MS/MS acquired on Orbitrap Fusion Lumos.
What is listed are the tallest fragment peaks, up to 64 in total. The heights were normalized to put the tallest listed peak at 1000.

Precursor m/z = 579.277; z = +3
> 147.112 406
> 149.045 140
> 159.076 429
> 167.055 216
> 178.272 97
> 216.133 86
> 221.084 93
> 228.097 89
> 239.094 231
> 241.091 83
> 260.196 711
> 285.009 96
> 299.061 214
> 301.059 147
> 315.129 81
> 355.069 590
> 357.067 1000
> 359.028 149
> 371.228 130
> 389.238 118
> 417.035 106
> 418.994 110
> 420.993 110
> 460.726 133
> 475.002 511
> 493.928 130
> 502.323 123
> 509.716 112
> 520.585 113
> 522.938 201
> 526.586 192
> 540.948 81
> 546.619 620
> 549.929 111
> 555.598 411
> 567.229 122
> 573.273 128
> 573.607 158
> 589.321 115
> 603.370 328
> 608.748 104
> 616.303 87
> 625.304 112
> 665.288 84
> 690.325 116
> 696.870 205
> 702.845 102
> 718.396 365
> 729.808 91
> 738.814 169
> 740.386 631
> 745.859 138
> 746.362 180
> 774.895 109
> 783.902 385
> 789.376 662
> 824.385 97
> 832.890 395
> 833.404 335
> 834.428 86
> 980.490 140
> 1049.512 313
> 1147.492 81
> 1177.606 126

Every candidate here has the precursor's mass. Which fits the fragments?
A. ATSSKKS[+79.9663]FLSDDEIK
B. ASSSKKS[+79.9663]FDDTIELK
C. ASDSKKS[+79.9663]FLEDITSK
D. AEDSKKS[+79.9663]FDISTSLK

Answer: B
Matched ions (b and y): 7 for A, 15 for B, 4 for C and 4 for D.

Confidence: very high, 98%
Fragment ions:
- 147.112: y1
- 260.196: y2
- 389.238: y3
- 502.323: y4
- 603.370: y5
- 718.396: y6
- 980.490: y8
- 1147.492: y9
- 745.859: y12^2
- 789.376: y13^2
- 526.586: y13^3
- 832.890: y14^2
- 555.598: y14^3
- 159.076: b2
- 509.716: b9^2
- 567.229: b10^2
- 738.814: b13^2
- 371.228: y3-H2O
- 1049.512: y9-H3PO4
- 1177.606: y10-H3PO4
- 696.870: y12-H3PO4^2
- 740.386: y13-H3PO4^2
- 783.902: y14-H3PO4^2
- 228.097: b3-H2O
- 315.129: b4-H2O
- 460.726: b9-H3PO4^2
- 608.748: b11-H2O^2
- 625.304: b12-H3PO4^2
- 665.288: b12-H2O^2
- 729.808: b13-H2O^2
- 746.362: b14-H3PO4^2
- 546.619: p-H3PO4^3
- 573.273: p-H2O^3
- 216.133: int SK
- 573.607: p-H2O^3+i
- 833.404: y14^2+i